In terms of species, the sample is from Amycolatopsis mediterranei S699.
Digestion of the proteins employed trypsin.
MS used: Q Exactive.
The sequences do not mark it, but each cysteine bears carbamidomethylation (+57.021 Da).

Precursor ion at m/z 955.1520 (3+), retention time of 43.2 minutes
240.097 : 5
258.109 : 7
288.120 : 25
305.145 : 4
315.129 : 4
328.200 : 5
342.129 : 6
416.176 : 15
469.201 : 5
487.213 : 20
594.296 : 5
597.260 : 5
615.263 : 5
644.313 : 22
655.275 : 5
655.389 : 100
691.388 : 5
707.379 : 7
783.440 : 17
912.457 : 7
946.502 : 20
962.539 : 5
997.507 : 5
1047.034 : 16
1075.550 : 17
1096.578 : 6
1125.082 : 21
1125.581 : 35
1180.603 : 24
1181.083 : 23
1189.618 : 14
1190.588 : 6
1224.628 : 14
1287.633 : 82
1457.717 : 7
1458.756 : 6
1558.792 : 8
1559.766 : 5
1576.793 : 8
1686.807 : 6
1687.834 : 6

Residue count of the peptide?
It has 27 residues.

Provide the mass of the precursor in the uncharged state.
Result 2862.434 Da; calc: (m/z − 1.00728) × 3.

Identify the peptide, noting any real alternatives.
TGEQAQGVVGLHQTGLPDEYQPGLNVR 99%

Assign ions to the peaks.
[(655.389, "y6"), (328.200, "y6++"), (783.440, "y7"), (946.502, "y8"), (1075.550, "y9"), (1190.588, "y10"), (1287.633, "y11"), (644.313, "y11++"), (1457.717, "y13"), (1558.792, "y14"), (912.457, "y16++"), (997.507, "y18++"), (1047.034, "y19++"), (1096.578, "y20++"), (1125.082, "y21++"), (1224.628, "y23++"), (288.120, "b3"), (416.176, "b4"), (487.213, "b5"), (615.263, "b6"), (1576.793, "b16"), (1180.603, "y22-NH3++"), (469.201, "b5-H2O"), (597.260, "b6-H2O"), (655.275, "b7-NH3"), (1559.766, "b16-NH3"), (240.097, "internal-EQ-H2O"), (258.109, "internal-EQ"), (315.129, "internal-GEQ"), (342.129, "internal-PDE"), (1125.581, "y21++ isotope")]

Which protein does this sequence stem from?
CRP/FNR family transcriptional regulator (RAM_07715, A0A9R0U704), residues 422 to 448 (not unique: other genes encoding it, 1).